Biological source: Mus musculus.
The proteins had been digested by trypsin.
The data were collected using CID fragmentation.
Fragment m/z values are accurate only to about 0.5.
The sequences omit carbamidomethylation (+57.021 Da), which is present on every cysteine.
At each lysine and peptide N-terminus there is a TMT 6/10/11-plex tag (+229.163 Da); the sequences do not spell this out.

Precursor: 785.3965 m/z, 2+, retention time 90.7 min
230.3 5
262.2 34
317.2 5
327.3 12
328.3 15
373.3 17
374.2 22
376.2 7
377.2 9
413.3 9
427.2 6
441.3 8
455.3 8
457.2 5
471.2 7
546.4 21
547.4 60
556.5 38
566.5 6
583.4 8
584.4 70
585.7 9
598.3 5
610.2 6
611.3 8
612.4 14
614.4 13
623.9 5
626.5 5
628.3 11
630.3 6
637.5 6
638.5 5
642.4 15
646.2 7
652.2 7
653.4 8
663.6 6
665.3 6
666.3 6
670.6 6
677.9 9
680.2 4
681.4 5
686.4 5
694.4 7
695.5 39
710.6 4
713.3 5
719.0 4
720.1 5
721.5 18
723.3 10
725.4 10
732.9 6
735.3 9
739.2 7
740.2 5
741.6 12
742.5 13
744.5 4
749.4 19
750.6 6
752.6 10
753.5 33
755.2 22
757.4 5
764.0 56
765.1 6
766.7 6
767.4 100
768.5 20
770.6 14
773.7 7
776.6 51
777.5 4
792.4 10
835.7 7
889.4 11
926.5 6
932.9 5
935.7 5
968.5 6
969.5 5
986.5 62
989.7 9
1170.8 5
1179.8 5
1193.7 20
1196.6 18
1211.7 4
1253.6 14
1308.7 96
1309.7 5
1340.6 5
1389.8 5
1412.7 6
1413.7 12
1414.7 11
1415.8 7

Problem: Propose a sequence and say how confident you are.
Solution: SGPLPPGGWDDSR
Confidence in the match: 0.99

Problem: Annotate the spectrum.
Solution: y2 = 262.2 | b1 = 317.2 | b2 = 374.2 | y3 = 377.2 | b3 = 471.2 | b4-H2O = 566.5 | b4 = 584.4 | a5 = 653.4 | b5 = 681.4 | y6 = 735.3 | prec-H2O++ = 776.6 | y7 = 792.4 | y8 = 889.4 | y9-H2O = 968.5 | y9 = 986.5 | b10 = 1193.7 | y11 = 1196.6 | y12 = 1253.6 | b11 = 1308.7 | b11 isotope = 1309.7

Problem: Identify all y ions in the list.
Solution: y2, y3, y6, y7, y8, y9, y11 and y12.

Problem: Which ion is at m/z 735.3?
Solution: That's y6 at m/z 735.3, in other words the last 6 residues (GWDDSR), charge 1+.

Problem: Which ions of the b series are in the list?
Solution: b1, b2, b3, b4, b5, b10 and b11.

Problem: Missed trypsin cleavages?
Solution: The peptide contains none.